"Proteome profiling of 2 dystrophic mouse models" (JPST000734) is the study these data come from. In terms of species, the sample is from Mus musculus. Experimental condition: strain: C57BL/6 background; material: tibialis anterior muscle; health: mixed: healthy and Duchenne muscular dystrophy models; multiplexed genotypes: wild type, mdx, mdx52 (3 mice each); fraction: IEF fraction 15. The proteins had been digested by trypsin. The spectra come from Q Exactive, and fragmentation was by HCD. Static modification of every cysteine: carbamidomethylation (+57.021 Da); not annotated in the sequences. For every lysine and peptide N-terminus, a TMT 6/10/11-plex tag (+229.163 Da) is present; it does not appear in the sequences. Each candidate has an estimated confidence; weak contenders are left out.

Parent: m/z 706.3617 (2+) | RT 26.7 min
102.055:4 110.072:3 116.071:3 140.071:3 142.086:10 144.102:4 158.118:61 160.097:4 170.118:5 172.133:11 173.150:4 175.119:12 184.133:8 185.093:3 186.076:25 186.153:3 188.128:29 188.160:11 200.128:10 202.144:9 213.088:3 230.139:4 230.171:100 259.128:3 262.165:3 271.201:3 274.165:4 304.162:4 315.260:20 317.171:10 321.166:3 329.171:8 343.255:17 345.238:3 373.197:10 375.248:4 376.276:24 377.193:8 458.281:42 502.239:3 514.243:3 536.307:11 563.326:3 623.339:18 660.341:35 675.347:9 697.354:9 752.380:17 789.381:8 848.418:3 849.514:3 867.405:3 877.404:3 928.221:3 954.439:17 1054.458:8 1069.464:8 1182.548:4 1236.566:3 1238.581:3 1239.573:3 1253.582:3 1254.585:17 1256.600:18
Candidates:
- LDSDESCK 0.99
PTMs: only the fixed ones | Elemental formula: C52[13C]8H100N12[15N]2O22S | Calculated mass: 1410.7066 Da | Matched intensity: 47% | Cleavages seen: 7 of 7 | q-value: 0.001 | Measured neutral mass: 1410.709 Da
Ions assigned: 102.055 -> imm E, 230.171 -> cleaved tag, 315.260 -> a1, 343.255 -> b1, 376.276 -> y1, 458.281 -> b2, 536.307 -> y2, 623.339 -> y3, 660.341 -> b4, 697.354 -> precursor-H2O 2+, 752.380 -> y4, 789.381 -> b5, 867.405 -> y5, 954.439 -> y6, 1069.464 -> y7